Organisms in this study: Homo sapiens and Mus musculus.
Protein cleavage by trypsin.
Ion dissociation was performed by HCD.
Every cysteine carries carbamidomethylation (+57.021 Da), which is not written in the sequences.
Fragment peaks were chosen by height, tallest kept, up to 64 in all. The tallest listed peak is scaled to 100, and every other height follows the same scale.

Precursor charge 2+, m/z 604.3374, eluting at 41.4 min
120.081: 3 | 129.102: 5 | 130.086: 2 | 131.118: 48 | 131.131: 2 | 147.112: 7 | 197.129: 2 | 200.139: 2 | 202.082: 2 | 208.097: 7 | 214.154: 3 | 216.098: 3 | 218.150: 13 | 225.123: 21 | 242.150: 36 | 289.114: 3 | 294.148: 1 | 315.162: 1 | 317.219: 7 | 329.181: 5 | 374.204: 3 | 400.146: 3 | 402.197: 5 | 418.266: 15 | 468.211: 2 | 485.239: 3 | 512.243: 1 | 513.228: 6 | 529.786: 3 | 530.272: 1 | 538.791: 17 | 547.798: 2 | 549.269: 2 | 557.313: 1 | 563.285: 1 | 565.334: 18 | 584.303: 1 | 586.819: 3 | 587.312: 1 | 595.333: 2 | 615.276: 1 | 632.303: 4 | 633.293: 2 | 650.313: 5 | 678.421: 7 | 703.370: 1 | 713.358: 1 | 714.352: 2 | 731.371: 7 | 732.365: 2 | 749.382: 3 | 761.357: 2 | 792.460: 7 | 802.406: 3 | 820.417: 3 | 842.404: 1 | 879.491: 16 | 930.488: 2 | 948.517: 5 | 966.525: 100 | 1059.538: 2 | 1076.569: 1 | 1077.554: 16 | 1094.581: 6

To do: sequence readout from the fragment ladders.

The precursor, m/z 604.3374 with charge state 2+, has neutral mass 1206.660 Da.

y ions read from the C-terminal end; the starting point is water plus a proton (19.018):
y1 147.112: +128.094 = K
y2 218.150: +71.038 = A
y3 317.219: +99.069 = V
y4 418.266: +101.047 = T
y5 565.334: +147.068 = F
y6 678.421: +113.087 = L/I
y7 792.460: +114.039 = N
y8 879.491: +87.031 = S
y9 966.525: +87.034 = S
y10 1094.581: +128.056 = Q
How far from the last y ion to MH+? 113.09 = L/I

b series (read from the N-terminus; start 1.007, a proton):
b2 242.150: +241.143 = a gap that could be L/I + Q
b3 329.181: +87.031 = S

Match = LQSSNIFTVAK, mass (calc.) = 1206.661 Da. The masses do not tell L from I, so that choice is not read from the ladders.

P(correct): 99%
Identified fragments:
120.08  imm(F)
129.10  y1-H2O
130.09  y1-NH3
147.11  y1
200.14  y2-H2O
202.08  internal SN
214.15  a2
216.10  internal QS
218.15  y2
225.12  b2-NH3
242.15  b2
289.11  internal SSN
317.22  y3
329.18  b3
402.20  internal SSNI
418.27  y4
512.24  b5-H2O
513.23  b5-NH3
538.79  y10-H2O²⁺
547.80  y10²⁺
565.33  y5
595.33  prec-H2O²⁺
678.42  y6
792.46  y7
879.49  y8
948.52  y9-H2O
966.53  y9
1076.57  y10-H2O
1077.55  y10-NH3
1094.58  y10